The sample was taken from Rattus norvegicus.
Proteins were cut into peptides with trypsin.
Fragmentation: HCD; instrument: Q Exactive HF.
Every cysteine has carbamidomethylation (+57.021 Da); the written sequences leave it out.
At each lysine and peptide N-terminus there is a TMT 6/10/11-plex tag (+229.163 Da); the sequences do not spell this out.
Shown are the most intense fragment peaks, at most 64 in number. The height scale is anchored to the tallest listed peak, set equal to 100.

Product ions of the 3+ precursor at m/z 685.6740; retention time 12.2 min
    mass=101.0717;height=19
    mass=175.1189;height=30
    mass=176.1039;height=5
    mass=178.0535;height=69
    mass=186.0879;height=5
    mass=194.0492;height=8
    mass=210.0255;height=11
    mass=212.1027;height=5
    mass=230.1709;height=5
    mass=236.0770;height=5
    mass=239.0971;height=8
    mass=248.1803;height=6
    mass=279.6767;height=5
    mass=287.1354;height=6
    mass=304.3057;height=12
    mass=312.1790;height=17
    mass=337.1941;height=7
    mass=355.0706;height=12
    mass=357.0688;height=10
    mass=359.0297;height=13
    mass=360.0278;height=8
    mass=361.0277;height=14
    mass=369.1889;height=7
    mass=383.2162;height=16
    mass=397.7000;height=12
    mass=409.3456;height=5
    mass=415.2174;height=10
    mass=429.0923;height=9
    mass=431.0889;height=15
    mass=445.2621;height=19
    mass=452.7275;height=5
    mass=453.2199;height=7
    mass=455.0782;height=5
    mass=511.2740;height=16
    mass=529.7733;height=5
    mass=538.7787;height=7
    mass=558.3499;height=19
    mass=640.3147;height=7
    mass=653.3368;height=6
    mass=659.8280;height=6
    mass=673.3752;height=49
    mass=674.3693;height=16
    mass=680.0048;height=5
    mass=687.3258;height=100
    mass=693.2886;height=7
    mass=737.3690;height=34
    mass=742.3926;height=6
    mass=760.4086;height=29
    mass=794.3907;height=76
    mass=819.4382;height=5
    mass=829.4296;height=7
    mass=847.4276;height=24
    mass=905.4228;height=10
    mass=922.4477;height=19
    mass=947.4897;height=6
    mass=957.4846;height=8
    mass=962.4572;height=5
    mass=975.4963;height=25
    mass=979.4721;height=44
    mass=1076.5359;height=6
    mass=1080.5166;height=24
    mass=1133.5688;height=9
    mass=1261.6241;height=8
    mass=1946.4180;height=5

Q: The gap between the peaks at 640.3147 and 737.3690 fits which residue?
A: Here the gap is 97.0543, a match for proline (P) with its residue mass of 97.0528.

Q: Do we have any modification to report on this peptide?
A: Negative.

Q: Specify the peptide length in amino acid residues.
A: The peptide is 17 residues long.

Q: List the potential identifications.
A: SQLDSSQTGQGPEQAHR
Estimated confidence: firm, 99%

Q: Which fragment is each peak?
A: imm. Q = 101.0717 | y1+ = 175.1189 | GQ internal = 186.0879 | cleaved tag = 230.1709 | QTG internal = 287.1354 | y2+ = 312.1790 | y6++ = 369.1889 | y3+ = 383.2162 | y7++ = 397.7000 | b2+ = 445.2621 | y8-H2O++ = 452.7275 | y8-NH3++ = 453.2199 | y4+ = 511.2740 | b3+ = 558.3499 | y5+ = 640.3147 | b4+ = 673.3752 | precursor-NH3+++ = 680.0048 | y6+ = 737.3690 | b5-H2O+ = 742.3926 | b5+ = 760.4086 | y7+ = 794.3907 | a6+ = 819.4382 | b6-H2O+ = 829.4296 | b6+ = 847.4276 | y8-NH3+ = 905.4228 | y8+ = 922.4477 | b7-H2O+ = 957.4846 | y9-NH3+ = 962.4572 | b7+ = 975.4963 | y9+ = 979.4721 | b8+ = 1076.5359 | y10+ = 1080.5166 | b9+ = 1133.5688 | b10+ = 1261.6241

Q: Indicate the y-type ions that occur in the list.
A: y1, y2, y3, y4, y5, y6, y7, y8, y9 and y10.

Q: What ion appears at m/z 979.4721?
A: m/z 979.4721 is y9+: the last 9 residues (GQGPEQAHR), charge 1+.